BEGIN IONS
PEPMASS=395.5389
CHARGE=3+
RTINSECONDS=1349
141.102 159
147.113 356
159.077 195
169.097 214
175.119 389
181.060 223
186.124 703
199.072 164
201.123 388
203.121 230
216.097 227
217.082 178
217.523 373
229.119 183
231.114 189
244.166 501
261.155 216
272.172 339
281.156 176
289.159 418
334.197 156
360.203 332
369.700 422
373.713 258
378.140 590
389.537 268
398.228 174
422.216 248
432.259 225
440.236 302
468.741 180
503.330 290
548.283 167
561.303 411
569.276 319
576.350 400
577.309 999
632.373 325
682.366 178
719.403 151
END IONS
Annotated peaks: y1 175.119 | y3 440.236 | y4 569.276 | y5 682.366 | y6²⁺ 398.228 | b2 216.097 | b2-NH3 199.072 | prec-H2O³⁺ 389.537
Proposed peptides:
1. QSSSLLEHQR: high, 99%
Molecular formula: C48H81N17O18
Precursor mass error: +0.3 ppm
Explained intensity: 17%
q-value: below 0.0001
From protein: C2H2-type domain-containing protein (ZNF275, F1N130)
Protein positions: 279-288

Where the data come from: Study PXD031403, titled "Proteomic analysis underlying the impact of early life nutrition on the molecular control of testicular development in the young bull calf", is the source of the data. The sample was sourced from Bos taurus. Sample details: material: testes parenchyma. The proteins had been digested by trypsin. MS/MS on Q Exactive, fragmentation by HCD.